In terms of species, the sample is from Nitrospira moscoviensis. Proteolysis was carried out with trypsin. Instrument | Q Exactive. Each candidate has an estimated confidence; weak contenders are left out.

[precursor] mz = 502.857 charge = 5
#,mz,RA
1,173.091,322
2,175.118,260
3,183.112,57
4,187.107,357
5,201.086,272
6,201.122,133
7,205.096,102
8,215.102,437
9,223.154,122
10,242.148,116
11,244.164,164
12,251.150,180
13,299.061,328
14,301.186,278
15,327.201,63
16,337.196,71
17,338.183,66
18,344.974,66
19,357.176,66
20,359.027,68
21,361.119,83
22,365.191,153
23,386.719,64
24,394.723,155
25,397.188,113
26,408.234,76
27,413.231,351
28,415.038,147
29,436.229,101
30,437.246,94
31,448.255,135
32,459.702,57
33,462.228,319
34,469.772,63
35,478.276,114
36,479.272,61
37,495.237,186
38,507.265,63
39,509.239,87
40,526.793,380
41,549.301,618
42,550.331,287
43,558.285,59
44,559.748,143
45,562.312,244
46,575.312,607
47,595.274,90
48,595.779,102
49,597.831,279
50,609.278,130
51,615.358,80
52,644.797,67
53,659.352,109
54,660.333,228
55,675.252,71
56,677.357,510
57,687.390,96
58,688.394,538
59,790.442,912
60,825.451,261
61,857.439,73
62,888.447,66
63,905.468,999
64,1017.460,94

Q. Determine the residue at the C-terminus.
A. Arginine, i.e. R.

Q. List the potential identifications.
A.
- AEC[Carbamidomethyl]EKDKQEVVAAGGLHILGTER: 99%

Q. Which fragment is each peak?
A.
  175.118 y1
  462.228 y4
  575.312 y5
  688.394 y6
  825.451 y7
  413.231 y7^2+
  469.772 y8^2+
  526.793 y10^2+
  562.312 y11^2+
  597.831 y12^2+
  201.086 b2
  361.119 b3
  609.278 b10^2+
  558.285 y5-NH3
  173.091 a2
  242.148 int(VAA)
  357.176 int(QEV)
  365.191 int(GGLH)
Probable second peptide in the scan: VDLQTFGPK (2+, m/z 502.77): b2 215.102, y2 244.164, y3 301.186, y4 448.255, y5 549.301, y6 677.357, y7 790.442, y8 905.468